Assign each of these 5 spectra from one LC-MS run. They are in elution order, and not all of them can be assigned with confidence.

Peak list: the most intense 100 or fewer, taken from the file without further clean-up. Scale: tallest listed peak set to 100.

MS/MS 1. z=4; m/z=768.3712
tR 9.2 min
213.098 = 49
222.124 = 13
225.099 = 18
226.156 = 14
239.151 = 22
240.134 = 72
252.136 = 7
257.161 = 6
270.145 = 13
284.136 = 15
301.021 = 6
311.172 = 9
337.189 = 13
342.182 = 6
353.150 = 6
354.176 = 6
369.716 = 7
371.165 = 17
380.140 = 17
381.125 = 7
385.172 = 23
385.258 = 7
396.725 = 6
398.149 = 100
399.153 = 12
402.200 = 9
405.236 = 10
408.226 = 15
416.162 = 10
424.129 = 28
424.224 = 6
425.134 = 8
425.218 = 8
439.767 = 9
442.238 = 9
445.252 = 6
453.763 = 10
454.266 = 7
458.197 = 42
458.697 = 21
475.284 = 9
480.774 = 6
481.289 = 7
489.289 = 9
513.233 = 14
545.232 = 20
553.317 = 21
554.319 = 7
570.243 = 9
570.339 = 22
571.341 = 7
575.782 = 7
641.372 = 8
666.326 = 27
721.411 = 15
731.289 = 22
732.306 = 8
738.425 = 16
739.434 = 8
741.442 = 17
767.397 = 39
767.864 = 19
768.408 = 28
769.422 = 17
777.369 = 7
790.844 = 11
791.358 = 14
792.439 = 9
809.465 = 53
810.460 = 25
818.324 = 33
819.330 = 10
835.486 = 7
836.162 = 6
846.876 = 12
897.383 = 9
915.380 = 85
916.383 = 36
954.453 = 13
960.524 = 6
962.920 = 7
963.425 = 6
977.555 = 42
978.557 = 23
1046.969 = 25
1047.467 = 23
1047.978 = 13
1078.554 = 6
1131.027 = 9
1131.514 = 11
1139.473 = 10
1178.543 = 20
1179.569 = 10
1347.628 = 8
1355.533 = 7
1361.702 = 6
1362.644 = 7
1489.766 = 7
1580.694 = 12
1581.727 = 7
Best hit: KQKNAPAAPAPATDQPKTDSHPSGESSSAGH selected as M+1 0.99
Explained peaks: 213.098 y2, 225.099 int SH, 226.156 int PK, 239.151 b2-H2O, 240.134 b2-NH3, 252.136 int PAT-H2O, 257.161 b2, 270.145 int PAT, 284.136 y3, 311.172 int APAA, 337.189 int PAAP, 354.176 int NAPA, 369.716 b7(2+), 371.165 y4, 385.172 int PATD, 385.258 b3, 396.725 b8-NH3(2+), 405.236 b8(2+), 408.226 int PAAPA, 442.238 int QKNA, 445.252 b9-NH3(2+), 453.763 b9(2+), 454.266 b9(2+) M+1, 458.197 y5, 480.774 b10-NH3(2+), 481.289 b4-H2O, 513.233 int PATDQ, 545.232 y6, 553.317 b5-NH3, 554.319 b5-NH3 M+1, 570.243 y12(2+), 570.339 b5, 571.341 b5 M+1, 666.326 int PKTDSH, 731.289 y8, 738.425 b7, 739.434 b7 M+1, 790.844 y16(2+), 792.439 b8-NH3, 809.465 b8, 818.324 y9, 819.330 y9 M+1, 897.383 y10-H2O, 915.380 y10, 916.383 y10 M+1, 960.524 b10-NH3, 962.920 y19(2+), 963.425 y19(2+) M+1, 977.555 b10, 978.557 b10 M+1, 1046.969 y21(2+), 1047.467 y21(2+) M+1, 1047.978 y21(2+) M+2, 1139.473 y12, 1355.533 y14, 1361.702 b14, 1489.766 b15, 1580.694 y16

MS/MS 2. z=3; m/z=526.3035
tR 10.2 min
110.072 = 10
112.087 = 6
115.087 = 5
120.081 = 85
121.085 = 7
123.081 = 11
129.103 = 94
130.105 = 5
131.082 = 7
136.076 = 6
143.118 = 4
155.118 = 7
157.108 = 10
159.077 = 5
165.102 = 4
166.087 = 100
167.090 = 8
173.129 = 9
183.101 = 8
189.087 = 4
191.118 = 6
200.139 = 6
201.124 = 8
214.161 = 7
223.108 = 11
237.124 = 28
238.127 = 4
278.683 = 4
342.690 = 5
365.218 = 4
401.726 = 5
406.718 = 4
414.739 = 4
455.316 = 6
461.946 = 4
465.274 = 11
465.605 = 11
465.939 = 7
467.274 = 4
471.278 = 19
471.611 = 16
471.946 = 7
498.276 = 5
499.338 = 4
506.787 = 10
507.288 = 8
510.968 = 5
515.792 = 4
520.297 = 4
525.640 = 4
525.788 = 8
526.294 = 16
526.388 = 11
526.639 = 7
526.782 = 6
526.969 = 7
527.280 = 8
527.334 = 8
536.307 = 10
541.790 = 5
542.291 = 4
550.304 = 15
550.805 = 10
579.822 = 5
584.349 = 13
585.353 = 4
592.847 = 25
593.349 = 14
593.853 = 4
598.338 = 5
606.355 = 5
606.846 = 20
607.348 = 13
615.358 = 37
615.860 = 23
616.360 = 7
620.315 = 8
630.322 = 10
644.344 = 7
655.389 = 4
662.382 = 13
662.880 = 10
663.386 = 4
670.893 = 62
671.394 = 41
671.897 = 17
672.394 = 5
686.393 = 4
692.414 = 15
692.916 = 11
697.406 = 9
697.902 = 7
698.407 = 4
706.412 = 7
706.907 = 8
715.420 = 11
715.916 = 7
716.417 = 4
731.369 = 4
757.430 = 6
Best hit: RKAVEANSRSIKAF 0.99
Explained peaks: 112.087 R-NH3 immonium, 120.081 F immonium, 121.085 F immonium M+1, 166.087 y1, 167.090 y1 M+1, 173.129 int SI-CO, 200.139 int KA, 201.124 int SI, 237.124 y2, 238.127 y2 M+1, 365.218 y3, 498.276 b9-NH3(2+), 506.787 b9(2+), 507.288 b9(2+) M+1, 520.297 prec-H2O(3+), 541.790 b10-NH3(2+), 542.291 b10-NH3(2+) M+1, 550.304 b10(2+), 550.805 b10(2+) M+1, 584.349 b5, 585.353 b5 M+1, 606.846 b11(2+), 607.348 b11(2+) M+1, 655.389 b6, 662.382 b12-NH3(2+), 662.880 b12-NH3(2+) M+1, 663.386 b12-NH3(2+) M+2, 670.893 b12(2+), 671.394 b12(2+) M+1, 671.897 b12(2+) M+2, 672.394 b12(2+) M+3, 697.406 b13-H2O(2+), 697.902 b13-H2O(2+) M+1, 698.407 b13-H2O(2+) M+2, 706.412 b13(2+), 706.907 b13(2+) M+1

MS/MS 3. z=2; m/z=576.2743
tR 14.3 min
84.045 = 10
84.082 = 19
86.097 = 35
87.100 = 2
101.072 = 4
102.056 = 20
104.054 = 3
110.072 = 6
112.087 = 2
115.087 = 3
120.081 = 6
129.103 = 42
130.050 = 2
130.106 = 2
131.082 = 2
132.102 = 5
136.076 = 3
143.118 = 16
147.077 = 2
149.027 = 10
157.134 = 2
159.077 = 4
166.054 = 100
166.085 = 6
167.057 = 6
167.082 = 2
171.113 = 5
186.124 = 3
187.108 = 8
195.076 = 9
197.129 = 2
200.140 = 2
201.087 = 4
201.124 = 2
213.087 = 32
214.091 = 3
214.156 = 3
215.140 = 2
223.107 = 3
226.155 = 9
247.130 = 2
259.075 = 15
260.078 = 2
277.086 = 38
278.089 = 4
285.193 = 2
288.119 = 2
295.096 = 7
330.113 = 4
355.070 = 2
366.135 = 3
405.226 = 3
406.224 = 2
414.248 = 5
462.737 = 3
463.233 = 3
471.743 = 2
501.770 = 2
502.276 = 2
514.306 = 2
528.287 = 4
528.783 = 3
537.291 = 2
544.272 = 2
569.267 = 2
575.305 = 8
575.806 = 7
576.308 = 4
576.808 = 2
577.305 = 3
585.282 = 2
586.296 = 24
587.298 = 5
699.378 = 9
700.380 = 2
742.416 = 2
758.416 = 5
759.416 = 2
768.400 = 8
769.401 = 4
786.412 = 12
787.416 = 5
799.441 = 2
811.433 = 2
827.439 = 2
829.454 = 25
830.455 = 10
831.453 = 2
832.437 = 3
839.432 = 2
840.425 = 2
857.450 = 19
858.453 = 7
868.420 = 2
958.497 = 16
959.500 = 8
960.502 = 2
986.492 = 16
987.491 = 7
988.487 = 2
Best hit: SGLRGDLSAEM[Oxidation] 0.99
Explained peaks: 84.045 E-H2O immonium, 86.097 L/I immonium, 87.100 L/I immonium M+1, 102.056 E immonium, 104.054 M immonium, 112.087 R-NH3 immonium, 131.082 int SA-CO, 143.118 int GL-CO, 159.077 int SA, 166.054 y1, 167.057 y1 M+1, 171.113 int GL, 201.087 int AE, 201.124 int LS, 277.086 y2-H2O, 278.089 y2-H2O M+1, 288.119 int SAE, 295.096 y2, 366.135 y3, 414.248 b4, 544.272 prec-CH4SO(2+), 569.267 b6-NH3, 586.296 b6, 587.298 b6 M+1, 699.378 b7, 700.380 b7 M+1, 758.416 a8, 759.416 a8 M+1, 768.400 b8-H2O, 769.401 b8-H2O M+1, 786.412 b8, 787.416 b8 M+1, 829.454 a9, 830.455 a9 M+1, 831.453 a9 M+2, 839.432 b9-H2O, 840.425 b9-NH3, 857.450 b9, 858.453 b9 M+1, 958.497 a10, 959.500 a10 M+1, 960.502 a10 M+2, 986.492 b10, 987.491 b10 M+1, 988.487 b10 M+2

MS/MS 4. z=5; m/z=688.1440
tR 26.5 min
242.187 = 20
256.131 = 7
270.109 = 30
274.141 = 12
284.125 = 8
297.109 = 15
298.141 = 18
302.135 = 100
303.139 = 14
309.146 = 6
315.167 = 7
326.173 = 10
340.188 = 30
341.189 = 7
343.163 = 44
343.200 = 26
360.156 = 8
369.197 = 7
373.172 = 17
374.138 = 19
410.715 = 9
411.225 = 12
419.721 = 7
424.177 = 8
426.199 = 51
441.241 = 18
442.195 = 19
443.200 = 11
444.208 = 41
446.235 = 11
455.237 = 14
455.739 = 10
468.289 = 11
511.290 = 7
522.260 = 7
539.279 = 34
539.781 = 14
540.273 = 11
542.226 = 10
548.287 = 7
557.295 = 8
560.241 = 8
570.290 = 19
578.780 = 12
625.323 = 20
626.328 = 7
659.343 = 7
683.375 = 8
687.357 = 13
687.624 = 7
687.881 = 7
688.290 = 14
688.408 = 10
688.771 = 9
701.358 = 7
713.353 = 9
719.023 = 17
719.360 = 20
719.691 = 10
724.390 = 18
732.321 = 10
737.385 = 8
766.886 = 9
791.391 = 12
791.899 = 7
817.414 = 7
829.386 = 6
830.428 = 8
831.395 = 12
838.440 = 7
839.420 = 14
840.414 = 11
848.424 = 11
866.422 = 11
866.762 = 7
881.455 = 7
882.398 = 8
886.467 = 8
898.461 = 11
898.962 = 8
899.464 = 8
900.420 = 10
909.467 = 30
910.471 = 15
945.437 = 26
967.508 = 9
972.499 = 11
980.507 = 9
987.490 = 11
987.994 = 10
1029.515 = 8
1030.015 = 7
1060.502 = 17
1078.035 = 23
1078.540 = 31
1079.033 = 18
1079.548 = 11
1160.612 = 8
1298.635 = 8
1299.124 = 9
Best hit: SDVAPEIKPGDTAPDFTLKDQDQKDVKLSDY selected as M+1 0.99
Explained peaks: 270.109 int PGD, 274.141 a3, 284.125 b3-H2O, 297.109 y2, 298.141 int APE, 302.135 b3, 303.139 b3 M+1, 340.188 int PEI, 341.189 int PEI M+1, 343.200 int KDV, 360.156 int PDF, 373.172 b4, 411.225 int APEI, 442.195 int PGDTA, 443.200 int PGDTA M+1, 539.279 y9-H2O(2+), 539.781 y9-H2O(2+) M+1, 548.287 y9(2+), 625.323 y5, 626.328 y5 M+1, 719.023 y18(3+), 719.360 y18(3+) M+1, 719.691 y18(3+) M+2, 724.390 y6, 791.391 y13(2+), 791.899 y13(2+) M+1, 839.420 y7, 866.422 b24(3+), 866.762 b24(3+) M+1, 898.461 y15(2+), 898.962 y15(2+) M+1, 899.464 y15(2+) M+2, 967.508 y8, 980.507 b27(3+), 1029.515 y17(2+), 1030.015 y17(2+) M+1, 1078.035 y18(2+), 1078.540 y18(2+) M+1, 1079.033 y18(2+) M+2, 1298.635 y23(2+)

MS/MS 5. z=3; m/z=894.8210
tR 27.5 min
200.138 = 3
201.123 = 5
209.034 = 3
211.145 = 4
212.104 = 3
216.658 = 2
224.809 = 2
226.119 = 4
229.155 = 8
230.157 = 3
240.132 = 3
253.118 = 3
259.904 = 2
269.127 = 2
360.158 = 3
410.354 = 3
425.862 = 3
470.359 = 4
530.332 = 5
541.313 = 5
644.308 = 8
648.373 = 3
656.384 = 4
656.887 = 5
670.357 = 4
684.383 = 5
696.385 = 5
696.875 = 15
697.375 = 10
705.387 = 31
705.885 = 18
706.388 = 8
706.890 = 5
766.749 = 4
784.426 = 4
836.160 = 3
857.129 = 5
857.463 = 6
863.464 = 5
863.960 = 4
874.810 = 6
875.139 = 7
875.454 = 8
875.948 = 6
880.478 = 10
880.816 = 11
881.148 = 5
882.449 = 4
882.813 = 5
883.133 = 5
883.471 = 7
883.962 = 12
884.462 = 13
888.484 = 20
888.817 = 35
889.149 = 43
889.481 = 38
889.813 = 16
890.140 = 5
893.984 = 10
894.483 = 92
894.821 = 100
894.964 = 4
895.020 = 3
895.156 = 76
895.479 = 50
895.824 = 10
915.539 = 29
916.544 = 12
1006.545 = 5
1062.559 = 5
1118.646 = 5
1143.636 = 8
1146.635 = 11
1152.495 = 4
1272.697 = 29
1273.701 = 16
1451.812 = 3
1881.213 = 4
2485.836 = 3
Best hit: AALERERQRLADELDAARKQTGAL selected as M+1 0.60; or none of these 0.40
Explained peaks: 541.313 b5, 670.357 b6, 696.385 b12-H2O(2+), 696.875 b12-NH3(2+), 697.375 b12-NH3(2+) M+1, 705.387 b12(2+), 705.885 b12(2+) M+1, 706.388 b12(2+) M+2, 706.890 b12(2+) M+3, 875.454 b15-NH3(2+), 883.962 b15(2+), 884.462 b15(2+) M+1, 888.484 prec-H2O(3+), 888.817 prec-H2O(3+) M+1, 889.149 prec-H2O(3+) M+2, 889.481 prec-H2O(3+) M+3, 915.539 y9, 916.544 y9 M+1, 1006.545 y18(2+), 1062.559 y19-NH3(2+), 1143.636 y11, 1272.697 y12, 1273.701 y12 M+1

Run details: The sample was prepared from Nitrospira moscoviensis. Conditions of this sample: strain: M-1; genome: NZ_CP011801.1; material: cells; medium: NOB mineral salts medium with nitrite; setting: membrane bioreactor, steady state; extract: membrane protein fraction (DDM solubilised). Cleavage enzyme: chymotrypsin. The measurements were made on Q Exactive.